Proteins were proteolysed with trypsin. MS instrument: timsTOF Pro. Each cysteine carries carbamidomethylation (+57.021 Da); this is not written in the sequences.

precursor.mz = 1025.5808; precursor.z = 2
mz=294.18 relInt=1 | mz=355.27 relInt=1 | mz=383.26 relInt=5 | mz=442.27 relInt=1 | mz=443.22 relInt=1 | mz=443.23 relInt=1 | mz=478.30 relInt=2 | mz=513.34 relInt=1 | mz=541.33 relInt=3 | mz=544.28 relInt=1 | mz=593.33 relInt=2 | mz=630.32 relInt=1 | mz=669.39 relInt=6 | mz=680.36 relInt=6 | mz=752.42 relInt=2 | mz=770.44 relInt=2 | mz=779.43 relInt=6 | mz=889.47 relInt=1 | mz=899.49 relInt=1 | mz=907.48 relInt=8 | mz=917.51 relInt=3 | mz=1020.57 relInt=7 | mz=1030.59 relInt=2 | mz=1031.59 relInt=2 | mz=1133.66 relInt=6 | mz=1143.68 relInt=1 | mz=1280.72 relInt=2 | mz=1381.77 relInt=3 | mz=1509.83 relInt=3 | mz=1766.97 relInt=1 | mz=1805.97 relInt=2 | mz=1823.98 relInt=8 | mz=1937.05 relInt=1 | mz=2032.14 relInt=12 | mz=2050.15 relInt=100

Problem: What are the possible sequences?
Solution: IIGVSAQTFILQVSDLAFK
Chance of being right: 99%

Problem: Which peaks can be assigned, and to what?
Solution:
* 294.18 = y2
* 355.27 = a4
* 383.26 = b4
* 478.30 = y4
* 513.34 = a6
* 541.33 = b6
* 593.33 = y5
* 669.39 = b7
* 680.36 = y6
* 752.42 = b8-H2O
* 770.44 = b8
* 779.43 = y7
* 889.47 = y8-H2O
* 899.49 = b9-H2O
* 907.48 = y8
* 917.51 = b9
* 1020.57 = y9
* 1030.59 = b10
* 1031.59 = b10 M+1
* 1133.66 = y10
* 1143.68 = b11
* 1280.72 = y11
* 1381.77 = y12
* 1509.83 = y13
* 1766.97 = y16
* 1805.97 = y17-H2O
* 1823.98 = y17
* 1937.05 = y18
* 2050.15 = precursor